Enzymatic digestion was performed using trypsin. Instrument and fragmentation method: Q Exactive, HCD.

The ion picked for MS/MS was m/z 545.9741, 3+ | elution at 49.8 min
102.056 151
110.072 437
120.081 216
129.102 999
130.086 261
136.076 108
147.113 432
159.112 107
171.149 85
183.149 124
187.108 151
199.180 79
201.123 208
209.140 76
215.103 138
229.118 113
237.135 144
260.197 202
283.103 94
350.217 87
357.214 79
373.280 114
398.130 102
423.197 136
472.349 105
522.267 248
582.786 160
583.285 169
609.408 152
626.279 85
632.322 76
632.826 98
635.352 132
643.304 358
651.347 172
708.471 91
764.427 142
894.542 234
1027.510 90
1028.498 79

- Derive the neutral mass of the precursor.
  The value is 1634.900 Da, the product of (m/z − 1.00728) and 3.

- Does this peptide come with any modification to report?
  No, nothing to report.

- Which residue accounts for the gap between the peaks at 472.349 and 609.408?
  The match is histidine (H): gap 137.059, residue mass 137.059.

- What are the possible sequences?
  {"KVEGNDVGEVHVILK": "99%"}

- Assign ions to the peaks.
  102.056 is imm E, 110.072 is imm H, 129.102 is y1-H2O, 130.086 is y1-NH3, 147.113 is y1, 187.108 is DV-CO internal, 201.123 is VE-CO internal, 209.140 is VH-CO internal, 215.103 is DV internal, 229.118 is VE internal, 237.135 is VH internal, 260.197 is y2, 350.217 is HVI internal, 357.214 is b3, 373.280 is y3, 423.197 is GEVH internal, 472.349 is y4, 582.786 is b11 2+, 583.285 is b11 2+ M+1, 609.408 is y5, 626.279 is b6-NH3, 632.322 is b12 2+, 632.826 is b12 2+ M+1, 643.304 is b6, 708.471 is y6, 894.542 is y8, 1027.510 is b10

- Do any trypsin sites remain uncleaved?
  1, located after K1.

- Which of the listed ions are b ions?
  b3, b6, b10, b11 and b12.

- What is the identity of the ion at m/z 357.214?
  m/z 357.214 = b3; the first 3 residues (KVE), charge 1+.

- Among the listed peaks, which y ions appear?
  y1, y2, y3, y4, y5, y6 and y8.